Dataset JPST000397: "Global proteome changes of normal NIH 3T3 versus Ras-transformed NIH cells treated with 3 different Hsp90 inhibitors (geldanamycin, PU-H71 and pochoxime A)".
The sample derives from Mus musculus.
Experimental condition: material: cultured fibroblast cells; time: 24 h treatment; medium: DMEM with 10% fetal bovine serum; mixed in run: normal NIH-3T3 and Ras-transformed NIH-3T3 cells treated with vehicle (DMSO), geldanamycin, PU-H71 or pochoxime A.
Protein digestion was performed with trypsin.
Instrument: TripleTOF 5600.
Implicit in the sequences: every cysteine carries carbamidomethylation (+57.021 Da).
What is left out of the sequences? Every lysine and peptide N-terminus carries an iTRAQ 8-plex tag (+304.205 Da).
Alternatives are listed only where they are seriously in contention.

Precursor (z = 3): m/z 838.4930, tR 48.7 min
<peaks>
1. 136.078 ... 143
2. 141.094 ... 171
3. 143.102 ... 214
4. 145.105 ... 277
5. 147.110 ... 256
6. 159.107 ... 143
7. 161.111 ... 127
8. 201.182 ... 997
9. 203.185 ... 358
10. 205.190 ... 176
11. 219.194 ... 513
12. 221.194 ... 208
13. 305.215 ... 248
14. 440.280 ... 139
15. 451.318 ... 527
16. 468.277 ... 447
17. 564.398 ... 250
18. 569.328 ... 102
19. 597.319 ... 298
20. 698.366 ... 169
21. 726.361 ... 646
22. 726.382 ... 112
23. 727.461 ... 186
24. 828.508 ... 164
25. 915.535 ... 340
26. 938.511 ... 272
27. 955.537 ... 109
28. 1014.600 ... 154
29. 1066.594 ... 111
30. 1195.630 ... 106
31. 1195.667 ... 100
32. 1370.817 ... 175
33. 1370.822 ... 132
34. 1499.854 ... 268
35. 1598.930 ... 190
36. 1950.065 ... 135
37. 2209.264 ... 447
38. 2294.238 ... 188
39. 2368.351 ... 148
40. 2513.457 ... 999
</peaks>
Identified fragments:
451.32  y1
564.40  y2
727.46  y3
828.51  y4
915.54  y5
1014.60  y6
468.28  b1
597.32  b2
726.36  b3
938.51  b5
1370.82  b6
1499.85  b7
1598.93  b8
1950.07  b11
440.28  a1
569.33  a2
698.37  a3
2513.46  precursor
136.08  Y immonium
305.22  whole tag
Rank 1: YEEIVKEVSTYIK (99%)
Modifications: only the fixed ones | Theoretical neutral mass: 2512.4557 Da | Error: +0.6 ppm | Cleavages seen: 11 of 12 | Protein: Elongation factor 1-alpha 1 (Eef1a1, P10126) | Taxon: Mus musculus | Residues the ladder does not order: I4-V5